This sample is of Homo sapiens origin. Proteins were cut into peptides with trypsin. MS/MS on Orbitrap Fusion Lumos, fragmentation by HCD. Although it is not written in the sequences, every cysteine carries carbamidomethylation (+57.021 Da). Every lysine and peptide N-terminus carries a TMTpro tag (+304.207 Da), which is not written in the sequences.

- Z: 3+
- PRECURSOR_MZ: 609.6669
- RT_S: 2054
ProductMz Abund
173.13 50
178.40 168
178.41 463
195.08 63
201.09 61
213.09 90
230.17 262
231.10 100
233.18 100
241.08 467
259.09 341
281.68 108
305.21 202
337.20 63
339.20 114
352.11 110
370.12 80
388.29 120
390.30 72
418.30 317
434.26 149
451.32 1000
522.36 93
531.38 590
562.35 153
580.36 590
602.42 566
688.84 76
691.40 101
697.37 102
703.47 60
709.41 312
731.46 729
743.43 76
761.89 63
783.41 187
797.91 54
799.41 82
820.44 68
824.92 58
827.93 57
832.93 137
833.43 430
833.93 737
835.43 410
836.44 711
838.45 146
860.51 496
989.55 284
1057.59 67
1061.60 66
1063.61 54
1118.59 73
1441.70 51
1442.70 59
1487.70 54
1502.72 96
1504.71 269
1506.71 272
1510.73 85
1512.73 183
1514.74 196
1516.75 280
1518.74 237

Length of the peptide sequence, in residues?
A total of 10 residues.

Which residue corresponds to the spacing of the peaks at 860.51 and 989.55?
Gap 129.04: glutamate (E), residue mass 129.04.

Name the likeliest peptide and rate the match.
LLAEEEEEEK
Confidence: near certain, 99%

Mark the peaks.
AE internal at 201.09, EE-CO internal at 231.10, EE-H2O internal at 241.08, EE internal at 259.09, y2-H2O++ at 281.68, whole tag at 305.21, a1 at 390.30, b1 at 418.30, y1 at 451.32, b2 at 531.38, y2-H2O at 562.35, y2 at 580.36, b3 at 602.42, y3-H2O at 691.40, a4 at 703.47, y3 at 709.41, b4 at 731.46, y4-H2O at 820.44, y4 at 838.45, b5 at 860.51, b6 at 989.55, b7 at 1118.59

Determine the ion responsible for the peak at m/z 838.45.
Ion: y4. m/z: 838.45. Corresponds to the last 4 residues (EEEK), charge 1+.

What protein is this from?
E3 ubiquitin-protein ligase RNF168 (RNF168, Q8IYW5), residues 149 to 158.

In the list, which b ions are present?
b1, b2, b3, b4, b5, b6 and b7.